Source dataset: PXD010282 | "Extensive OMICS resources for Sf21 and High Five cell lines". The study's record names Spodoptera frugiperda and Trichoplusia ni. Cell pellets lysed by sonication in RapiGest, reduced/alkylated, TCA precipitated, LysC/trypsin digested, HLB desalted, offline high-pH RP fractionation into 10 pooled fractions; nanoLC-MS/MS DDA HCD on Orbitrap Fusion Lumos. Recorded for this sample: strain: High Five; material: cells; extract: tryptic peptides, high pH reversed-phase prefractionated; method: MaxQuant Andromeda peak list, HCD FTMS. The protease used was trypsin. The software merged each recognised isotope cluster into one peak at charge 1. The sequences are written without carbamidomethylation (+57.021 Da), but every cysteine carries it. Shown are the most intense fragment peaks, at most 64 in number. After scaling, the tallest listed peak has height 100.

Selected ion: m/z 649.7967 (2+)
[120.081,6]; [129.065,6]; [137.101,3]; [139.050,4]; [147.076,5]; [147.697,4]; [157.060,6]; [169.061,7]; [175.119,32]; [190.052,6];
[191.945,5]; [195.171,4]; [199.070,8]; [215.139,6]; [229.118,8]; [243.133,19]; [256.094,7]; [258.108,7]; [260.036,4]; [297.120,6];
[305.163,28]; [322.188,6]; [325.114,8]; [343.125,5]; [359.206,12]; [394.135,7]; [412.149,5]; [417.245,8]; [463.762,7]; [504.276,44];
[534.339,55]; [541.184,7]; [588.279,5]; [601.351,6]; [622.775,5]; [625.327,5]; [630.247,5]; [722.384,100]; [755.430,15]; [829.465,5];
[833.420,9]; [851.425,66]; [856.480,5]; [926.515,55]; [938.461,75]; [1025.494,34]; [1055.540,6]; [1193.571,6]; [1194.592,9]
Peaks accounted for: 175.119 y1 +R | 417.245 y3 +LE | 504.276 y4 +S | 722.384 y6 +AF | 851.425 y7 +E | 938.461 y8 +S | 1025.494 y9 +S | 833.420 y7-H2O | 169.061 b2-H2O | 256.094 b3-H2O | 343.125 b4-H2O | 630.247 b7-H2O | 215.139 internal LE-CO | 243.133 internal LE | 120.081 imm. F
Potential peptides:
* EGSSSEAFSLER - 0.99
Mods: none; Molecular formula: C53H83N15O23; Intensity explained: 56%; Bond coverage: 7 of 11; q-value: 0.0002; Protein: Pleckstrin homology domain-containing family J member 1 (LOC113497023, A0A7E5VVV1); Position in protein: 225-236; Protein's organism: Trichoplusia ni; Observed mass: 1297.579 Da